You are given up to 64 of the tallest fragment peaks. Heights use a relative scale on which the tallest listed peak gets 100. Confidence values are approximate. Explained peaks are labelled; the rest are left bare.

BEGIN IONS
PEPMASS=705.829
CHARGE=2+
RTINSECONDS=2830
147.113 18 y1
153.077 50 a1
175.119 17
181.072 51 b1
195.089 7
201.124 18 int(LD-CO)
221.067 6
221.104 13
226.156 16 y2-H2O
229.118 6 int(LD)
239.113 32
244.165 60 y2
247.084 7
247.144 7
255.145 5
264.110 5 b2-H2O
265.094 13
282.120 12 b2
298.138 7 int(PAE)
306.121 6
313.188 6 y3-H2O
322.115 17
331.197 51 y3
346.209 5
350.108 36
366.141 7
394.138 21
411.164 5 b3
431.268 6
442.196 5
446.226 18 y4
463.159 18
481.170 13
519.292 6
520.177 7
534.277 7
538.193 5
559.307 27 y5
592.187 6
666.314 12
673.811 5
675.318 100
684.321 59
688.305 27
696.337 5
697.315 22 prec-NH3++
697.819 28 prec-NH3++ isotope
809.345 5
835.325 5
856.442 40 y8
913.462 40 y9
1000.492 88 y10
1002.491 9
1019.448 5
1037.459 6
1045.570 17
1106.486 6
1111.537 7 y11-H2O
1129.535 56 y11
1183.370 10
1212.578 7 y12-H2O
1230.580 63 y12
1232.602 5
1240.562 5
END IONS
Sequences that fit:
1. [Carbamyl]-HTESGPAELDSPK [probable]
Chemical formula: C58H91N17O24 | Intensity explained: 56% | Bonds covered: 10 of 12 | Protein: protein-serine/threonine phosphatase (Ppm1b, A0A0G2K7Q5) | Organism: Rattus norvegicus

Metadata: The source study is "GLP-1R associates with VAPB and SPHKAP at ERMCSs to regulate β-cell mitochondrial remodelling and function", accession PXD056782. Sample: Rattus norvegicus. Conditions of this sample: material: beta cell line (insulinoma cells); extract: anti-FLAG co-immunoprecipitate, on-bead tryptic digest. The protease used was trypsin. Spectra from Q Exactive, fragmentation method HCD.